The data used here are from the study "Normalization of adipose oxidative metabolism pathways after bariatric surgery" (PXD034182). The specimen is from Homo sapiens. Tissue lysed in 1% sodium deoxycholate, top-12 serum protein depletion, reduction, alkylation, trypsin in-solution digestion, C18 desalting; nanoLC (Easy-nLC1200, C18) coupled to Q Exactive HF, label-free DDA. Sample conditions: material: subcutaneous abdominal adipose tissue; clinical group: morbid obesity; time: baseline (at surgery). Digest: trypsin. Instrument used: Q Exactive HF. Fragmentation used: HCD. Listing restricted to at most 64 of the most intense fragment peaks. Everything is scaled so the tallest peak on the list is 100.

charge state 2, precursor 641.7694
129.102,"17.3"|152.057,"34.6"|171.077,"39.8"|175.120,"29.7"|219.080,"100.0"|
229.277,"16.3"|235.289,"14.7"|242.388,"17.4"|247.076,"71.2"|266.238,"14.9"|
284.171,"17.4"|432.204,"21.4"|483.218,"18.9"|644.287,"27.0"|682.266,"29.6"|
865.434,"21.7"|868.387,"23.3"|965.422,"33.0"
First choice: DMAPSHC(+57.02)AEHK 99%
PTMs: carbamidomethylation on C7 | Elemental formula: C51H79N17O18S2 | Calculated mass: 1281.5230 Da | Precursor error: +0.9 ppm | Cleavages seen: 5 of 10 | Protein match: GDH/6PGL endoplasmic bifunctional protein (H6PD, O95479) | Position in protein: 89-99 | Measured neutral mass: 1281.524 Da
Peak annotations:
| m/z | ion |
|---|---|
| 219.080 | a(2) |
| 247.076 | b(2) |
| 965.422 | y(8) |
| 682.266 | internal-PSHC(+57.02)AE |
| 644.287 | y(5) |
| 868.387 | y(7) |
| 483.218 | y(8)++ |
| 284.171 | y(2) |
| 129.102 | y(1)-H2O |